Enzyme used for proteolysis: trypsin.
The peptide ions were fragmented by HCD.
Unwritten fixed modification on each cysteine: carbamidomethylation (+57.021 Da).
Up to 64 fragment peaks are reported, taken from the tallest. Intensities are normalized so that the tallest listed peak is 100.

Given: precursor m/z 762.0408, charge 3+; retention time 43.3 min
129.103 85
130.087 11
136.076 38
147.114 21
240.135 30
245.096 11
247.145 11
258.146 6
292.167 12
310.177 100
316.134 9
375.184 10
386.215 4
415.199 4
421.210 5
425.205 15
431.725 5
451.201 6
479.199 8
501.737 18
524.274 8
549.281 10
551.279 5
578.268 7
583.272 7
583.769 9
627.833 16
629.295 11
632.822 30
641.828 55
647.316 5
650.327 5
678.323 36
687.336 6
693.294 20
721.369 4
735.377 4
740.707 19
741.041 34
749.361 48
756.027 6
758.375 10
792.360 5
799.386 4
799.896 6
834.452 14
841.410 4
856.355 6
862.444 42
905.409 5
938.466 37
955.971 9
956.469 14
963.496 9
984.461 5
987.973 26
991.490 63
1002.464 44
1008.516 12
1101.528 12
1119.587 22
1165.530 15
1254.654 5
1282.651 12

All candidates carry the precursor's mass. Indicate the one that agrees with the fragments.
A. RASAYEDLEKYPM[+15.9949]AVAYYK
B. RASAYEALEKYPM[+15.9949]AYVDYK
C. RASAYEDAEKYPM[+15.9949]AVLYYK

RASAYEALEKYPM[+15.9949]AYVDYK, labeled B. Matches (b and y ions) = 6 for A, 25 for B and 6 for C.

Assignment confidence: 0.99
Peak labels: 129.103 -> y1-H2O | 130.087 -> y1-NH3 | 136.076 -> Y immonium | 147.114 -> y1 | 240.135 -> EK-H2O internal | 245.096 -> PM[+15.9949] internal | 258.146 -> EK internal | 292.167 -> y2-H2O | 310.177 -> y2 | 316.134 -> PM[+15.9949]A internal | 375.184 -> b7++ | 386.215 -> b4 | 421.210 -> EKY internal | 425.205 -> y3 | 431.725 -> b8++ | 479.199 -> YPM[+15.9949]A internal | 501.737 -> y8++ | 524.274 -> y4 | 549.281 -> b5 | 578.268 -> PM[+15.9949]AYV internal | 583.272 -> y9++ | 583.769 -> y9++ isotope | 632.822 -> b11-H2O++ | 641.828 -> b11++ | 647.316 -> y10++ | 650.327 -> a6 | 678.323 -> b6 | 687.336 -> y5 | 693.294 -> PM[+15.9949]AYVD internal | 721.369 -> a7 | 740.707 -> prec-CH4SO+++ | 741.041 -> prec-CH4SO+++ isotope | 749.361 -> b7 | 758.375 -> y6 | 799.386 -> b14++ | 834.452 -> a8 | 841.410 -> y7-CH4SO | 862.444 -> b8 | 905.409 -> y7 | 938.466 -> y8-CH4SO | 963.496 -> a9 | 984.461 -> y8-H2O | 987.973 -> b17++ | 991.490 -> b9 | 1002.464 -> y8 | 1101.528 -> y9-CH4SO | 1119.587 -> b10 | 1165.530 -> y9 | 1254.654 -> a11 | 1282.651 -> b11